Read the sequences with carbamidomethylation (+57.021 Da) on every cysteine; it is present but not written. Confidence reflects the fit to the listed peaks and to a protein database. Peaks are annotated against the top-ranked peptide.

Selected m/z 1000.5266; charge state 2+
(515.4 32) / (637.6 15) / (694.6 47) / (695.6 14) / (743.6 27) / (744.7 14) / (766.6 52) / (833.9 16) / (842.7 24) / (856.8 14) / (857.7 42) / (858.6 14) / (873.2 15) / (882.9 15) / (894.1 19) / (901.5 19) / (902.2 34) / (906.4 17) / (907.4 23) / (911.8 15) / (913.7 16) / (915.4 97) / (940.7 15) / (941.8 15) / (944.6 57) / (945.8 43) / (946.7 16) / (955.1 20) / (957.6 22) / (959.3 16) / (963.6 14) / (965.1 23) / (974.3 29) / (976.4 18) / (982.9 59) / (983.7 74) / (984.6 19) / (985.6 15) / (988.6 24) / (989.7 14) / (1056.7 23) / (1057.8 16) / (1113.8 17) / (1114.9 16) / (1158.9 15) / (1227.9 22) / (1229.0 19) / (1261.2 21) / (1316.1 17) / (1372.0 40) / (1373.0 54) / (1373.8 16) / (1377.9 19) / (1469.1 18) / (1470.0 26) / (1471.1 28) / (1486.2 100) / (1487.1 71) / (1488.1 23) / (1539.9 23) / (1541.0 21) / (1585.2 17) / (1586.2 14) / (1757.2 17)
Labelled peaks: 743.6 (y7); 842.7 (y8 +V); 913.7 (y9 +A); 1113.8 (y11 +IS); 1227.9 (y12 +N); 1372.0 (y14 +GS); 1486.2 (y15 +N); 1585.2 (y16 +V); 915.4 (y18++ +PF); 1158.9 (b12); 1373.0 (b14 +VD); 1757.2 (b18); 515.4 (b5 or y5); 983.7 (b10-NH3 or y10-NH3); 1469.1 (y15-NH3 or b15-NH3); 744.7 (y7 iso1); 1229.0 (y12 iso1); 1373.8 (b14 iso1); 1487.1 (y15 iso1); 1586.2 (y16 iso1)
Interpretation: NGPFVNGSNISAVDLSLAPK (confidence 99%)
Calculated monoisotopic mass: 1999.0375 Da
Matched intensity: 41%
Bonds covered: 11 of 19
Observed mass: 1999.039 Da

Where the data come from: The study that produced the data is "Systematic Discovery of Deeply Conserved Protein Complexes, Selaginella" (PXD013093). Organism(s): Selaginella moellendorffii. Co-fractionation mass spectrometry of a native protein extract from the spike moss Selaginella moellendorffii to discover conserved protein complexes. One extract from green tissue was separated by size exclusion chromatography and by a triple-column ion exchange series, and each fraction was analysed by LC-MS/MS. Native extract in Tris/NaCl/NP40 buffer; SEC or triple-column ion exchange (PolyWax, PolyWax, PolyCAT) HPLC fractionation; SP3 or ultrafiltration buffer exchange, reduction/alkylation, trypsin digest, C18 desalting; 75 min data-dependent LC-MS/MS on Orbitrap Fusion/Lumos. The sample was digested using trypsin. Acquired on Orbitrap Fusion Lumos. Fragment m/z values are accurate only to about 0.5.